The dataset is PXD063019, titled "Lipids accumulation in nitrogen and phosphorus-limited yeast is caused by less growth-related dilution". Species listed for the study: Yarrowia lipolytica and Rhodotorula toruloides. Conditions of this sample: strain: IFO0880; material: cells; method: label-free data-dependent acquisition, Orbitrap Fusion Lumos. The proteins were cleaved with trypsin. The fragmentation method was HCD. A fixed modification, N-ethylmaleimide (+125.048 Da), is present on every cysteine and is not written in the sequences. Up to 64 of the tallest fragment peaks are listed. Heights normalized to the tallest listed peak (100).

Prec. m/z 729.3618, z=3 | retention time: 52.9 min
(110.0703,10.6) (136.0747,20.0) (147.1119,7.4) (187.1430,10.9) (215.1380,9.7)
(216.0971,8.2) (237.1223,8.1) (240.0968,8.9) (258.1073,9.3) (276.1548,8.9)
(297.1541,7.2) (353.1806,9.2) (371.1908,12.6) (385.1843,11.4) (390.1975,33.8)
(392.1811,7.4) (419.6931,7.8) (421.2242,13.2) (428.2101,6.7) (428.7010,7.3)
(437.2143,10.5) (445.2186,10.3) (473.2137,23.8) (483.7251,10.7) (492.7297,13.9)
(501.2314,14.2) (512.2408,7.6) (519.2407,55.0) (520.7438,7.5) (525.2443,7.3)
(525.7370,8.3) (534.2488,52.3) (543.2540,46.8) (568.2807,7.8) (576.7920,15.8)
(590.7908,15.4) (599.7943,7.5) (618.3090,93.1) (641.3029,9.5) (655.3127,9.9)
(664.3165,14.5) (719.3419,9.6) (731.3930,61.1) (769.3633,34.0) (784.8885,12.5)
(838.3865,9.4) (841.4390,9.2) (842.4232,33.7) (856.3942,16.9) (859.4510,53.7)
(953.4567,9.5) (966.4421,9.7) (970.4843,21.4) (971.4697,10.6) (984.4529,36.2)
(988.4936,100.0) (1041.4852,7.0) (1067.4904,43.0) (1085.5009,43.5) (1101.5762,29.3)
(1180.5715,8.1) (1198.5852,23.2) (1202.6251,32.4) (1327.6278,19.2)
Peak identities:
  147.1119 y(1) +K
  276.1548 y(2) +E
  390.1975 y(3) +N
  519.2407 y(4) +E
  618.3090 y(5) +V
  731.3930 y(6) +L
  859.4510 y(7) +Q
  988.4936 y(8) +E
  1101.5762 y(9) +L
  1202.6251 y(10) +T
  473.2137 b(4)
  641.3029 b(6) +PA
  769.3633 b(7) +Q
  385.1843 b(7)²⁺
  856.3942 b(8) +S
  428.7010 b(8)²⁺
  984.4529 b(9) +Q
  492.7297 b(9)²⁺
  1085.5009 b(10) +T
  543.2540 b(10)²⁺
  1198.5852 b(11) +L
  599.7943 b(11)²⁺
  1327.6278 b(12) +E
  664.3165 b(12)²⁺
  784.8885 b(14)²⁺ +QL
  501.2314 y(4)-H2O
  841.4390 y(7)-H2O
  842.4232 y(7)-NH3
  421.2242 y(7)-H2O²⁺
  970.4843 y(8)-H2O
  971.4697 y(8)-NH3
  838.3865 b(8)-H2O
  419.6931 b(8)-H2O²⁺
  966.4421 b(9)-H2O
  483.7251 b(9)-H2O²⁺
  1067.4904 b(10)-H2O
  534.2488 b(10)-H2O²⁺
  1180.5715 b(11)-H2O
  590.7908 b(11)-H2O²⁺
  655.3127 b(12)-H2O²⁺
  719.3419 b(13)-H2O²⁺
  237.1223 a(2)
  445.2186 a(4)
  187.1430 int TL-CO
  215.1380 int TL
  216.0971 int QS
  240.0968 int EQ-H2O
  258.1073 int EQ
  297.1541 int PAQ
  353.1806 int LEQ-H2O
  371.1908 int LEQ
  110.0703 Imm-H
  136.0747 Imm-Y
Proposed peptides:
#1 YTAHPAQSQTLEQLVENEK (confidence 99%)
Modified residues: none | Formula: C94H148N26O34 | Calculated mass: 2185.0651 Da | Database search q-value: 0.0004 | Order taken from the database: Y1-H4, P5-A6